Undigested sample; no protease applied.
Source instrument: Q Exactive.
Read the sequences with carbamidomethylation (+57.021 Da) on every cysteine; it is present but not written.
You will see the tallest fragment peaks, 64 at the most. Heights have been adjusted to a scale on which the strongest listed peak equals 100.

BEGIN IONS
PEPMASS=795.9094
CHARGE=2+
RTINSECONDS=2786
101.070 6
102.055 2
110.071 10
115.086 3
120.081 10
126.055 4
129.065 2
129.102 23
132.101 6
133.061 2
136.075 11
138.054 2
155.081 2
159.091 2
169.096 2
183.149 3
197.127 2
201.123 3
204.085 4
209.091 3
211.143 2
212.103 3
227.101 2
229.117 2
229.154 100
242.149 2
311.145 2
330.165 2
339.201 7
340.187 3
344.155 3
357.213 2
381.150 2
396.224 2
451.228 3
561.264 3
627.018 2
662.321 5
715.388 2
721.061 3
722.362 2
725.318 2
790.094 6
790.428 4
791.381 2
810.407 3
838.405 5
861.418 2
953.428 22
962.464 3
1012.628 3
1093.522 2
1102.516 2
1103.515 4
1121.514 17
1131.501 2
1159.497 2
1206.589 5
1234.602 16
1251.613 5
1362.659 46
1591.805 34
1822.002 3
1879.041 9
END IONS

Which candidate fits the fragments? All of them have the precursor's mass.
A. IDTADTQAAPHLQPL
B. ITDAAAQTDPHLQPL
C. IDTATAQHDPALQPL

Option C. Compare the matched b and y ions: 9 for A, 8 for B and 11 for C.

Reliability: 0.99
Annotated peaks: {"immonium Q": 101.070, "immonium H": 110.071, "y1": 132.101, "PA internal": 169.096, "a2": 201.123, "y2-H2O": 211.143, "b2": 229.117, "y2": 229.154, "LQ internal": 242.149, "b3": 330.165, "y3-H2O": 339.201, "y3-NH3": 340.187, "y3": 357.213, "QHD internal": 381.150, "b11++": 561.264, "a8": 810.407, "b8": 838.405, "b9": 953.428, "a11": 1093.522, "b11-H2O": 1103.515, "b11": 1121.514, "b12": 1234.602, "b13": 1362.659}